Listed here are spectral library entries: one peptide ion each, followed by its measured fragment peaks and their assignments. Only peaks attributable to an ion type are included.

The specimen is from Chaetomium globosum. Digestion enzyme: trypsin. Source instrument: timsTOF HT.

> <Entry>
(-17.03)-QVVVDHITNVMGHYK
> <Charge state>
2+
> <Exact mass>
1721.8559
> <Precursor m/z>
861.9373
idx | MZ | Relative % | annotation
--- | --- | --- | ---
1 | 310.176 | 68 | b3
2 | 447.234 | 26 | y3
3 | 600.312 | 34 | y10++
4 | 635.296 | 47 | y5
5 | 661.333 | 56 | b6
6 | 707.349 | 83 | b13++
7 | 756.405 | 17 | b7-H2O
8 | 774.422 | 51 | b7
9 | 788.880 | 22 | b14++
10 | 852.923 | 85 | prec-H2O++
11 | 949.463 | 100 | y8
12 | 989.512 | 11 | b9
13 | 1062.545 | 26 | y9
14 | 1063.545 | 31 | y9 13C
15 | 1070.552 | 16 | b10-H2O
16 | 1088.579 | 16 | b10
Reliability: 0.99

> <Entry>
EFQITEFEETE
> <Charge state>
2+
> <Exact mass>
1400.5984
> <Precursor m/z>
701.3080
idx | MZ | Relative % | annotation
--- | --- | --- | ---
1 | 249.108 | 66 | y2
2 | 259.094 | 13 | EE internal
3 | 259.107 | 12 | b2-H2O
4 | 276.134 | 18 | FQ internal
5 | 277.121 | 15 | b2
6 | 378.149 | 35 | y3
7 | 387.168 | 100 | b3-H2O
8 | 388.150 | 17 | b3-NH3
9 | 405.177 | 31 | b3
10 | 406.160 | 33 | EFE internal
11 | 500.255 | 35 | b4-H2O
12 | 507.209 | 38 | TEFE internal
13 | 518.257 | 30 | b4
14 | 591.314 | 14 | a5
15 | 601.297 | 13 | b5-H2O
16 | 602.276 | 20 | b5-NH3
17 | 619.303 | 17 | b5
18 | 636.253 | 27 | y5-H2O
19 | 654.261 | 45 | y5
20 | 730.348 | 12 | b6-H2O
21 | 748.349 | 39 | b6
22 | 866.338 | 17 | y7-H2O
23 | 877.411 | 26 | b7-H2O
24 | 884.352 | 13 | y7
25 | 895.418 | 12 | b7
26 | 1024.451 | 21 | b8
27 | 1153.520 | 21 | b9
28 | 1254.564 | 12 | b10
Reliability: 0.99

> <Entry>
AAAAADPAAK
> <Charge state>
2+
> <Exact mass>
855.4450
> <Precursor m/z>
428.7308
idx | MZ | Relative % | annotation
--- | --- | --- | ---
1 | 214.119 | 21 | b3
2 | 218.148 | 8 | y2
3 | 240.132 | 6 | PAA internal
4 | 357.693 | 8 | y8++
5 | 386.240 | 60 | y4
6 | 483.260 | 11 | y5-H2O
7 | 501.265 | 13 | y5
8 | 568.279 | 13 | b7
9 | 572.305 | 100 | y6
10 | 639.309 | 8 | b8
11 | 643.340 | 86 | y7
12 | 714.379 | 37 | y8
Reliability: 0.99

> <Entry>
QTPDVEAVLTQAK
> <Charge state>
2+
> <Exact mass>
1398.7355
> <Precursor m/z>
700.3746
idx | MZ | Relative % | annotation
--- | --- | --- | ---
1 | 202.119 | 10 | a2
2 | 212.103 | 13 | b2-H2O
3 | 213.087 | 12 | b2-NH3
4 | 312.153 | 14 | PDV internal
5 | 421.239 | 6 | y8-H2O++
6 | 424.181 | 9 | b4-H2O
7 | 425.166 | 26 | b4-NH3
8 | 441.196 | 36 | PDVE internal
9 | 512.237 | 18 | PDVEA internal
10 | 523.250 | 6 | b5-H2O
11 | 524.240 | 13 | b5-NH3
12 | 541.266 | 5 | b5
13 | 560.340 | 40 | y5
14 | 576.811 | 7 | y11-H2O++
15 | 585.824 | 100 | y11++
16 | 659.407 | 34 | y6
17 | 670.301 | 6 | b6
18 | 691.370 | 88 | prec-H2O++
19 | 724.314 | 14 | b7-NH3
20 | 730.439 | 61 | y7
21 | 822.402 | 5 | b8-H2O
22 | 841.478 | 9 | y8-H2O
23 | 859.495 | 50 | y8
24 | 958.554 | 12 | y9
25 | 1073.577 | 15 | y10
26 | 1153.624 | 6 | y11-NH3
27 | 1170.643 | 77 | y11
Reliability: 0.99